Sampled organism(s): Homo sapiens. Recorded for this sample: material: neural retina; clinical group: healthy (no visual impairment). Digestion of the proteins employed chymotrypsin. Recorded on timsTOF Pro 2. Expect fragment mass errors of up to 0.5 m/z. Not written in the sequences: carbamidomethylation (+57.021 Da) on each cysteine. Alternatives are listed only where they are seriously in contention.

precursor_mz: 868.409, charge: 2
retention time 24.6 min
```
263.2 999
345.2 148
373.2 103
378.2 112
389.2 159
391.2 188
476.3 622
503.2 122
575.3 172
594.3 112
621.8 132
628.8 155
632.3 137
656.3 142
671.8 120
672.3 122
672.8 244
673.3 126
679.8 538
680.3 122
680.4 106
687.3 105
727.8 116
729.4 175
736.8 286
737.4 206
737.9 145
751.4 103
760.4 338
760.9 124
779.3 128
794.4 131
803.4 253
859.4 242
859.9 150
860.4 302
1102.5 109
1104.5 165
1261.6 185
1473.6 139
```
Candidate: EFTPGRDTAEGVSQEL
Chance of being right: 0.99
Competing matches: -
Chemical formula: C73H114N20O29; Calculated monoisotopic mass: 1734.8061 Da; Explained intensity: 32%; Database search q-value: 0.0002; Organism: Homo sapiens; Measured neutral mass: 1734.803 Da; Order taken from the database: E1-T3, G5-D7, T8-E10, Q14-L16
Matched peaks: 476.3 -> y4, 679.8 -> y13²⁺, 803.4 -> b7, 859.4 -> p-H2O²⁺, 1261.6 -> y12, 575.3 -> y5, 1104.5 -> b10, 389.2 -> y3, 632.3 -> y6, 378.2 -> b3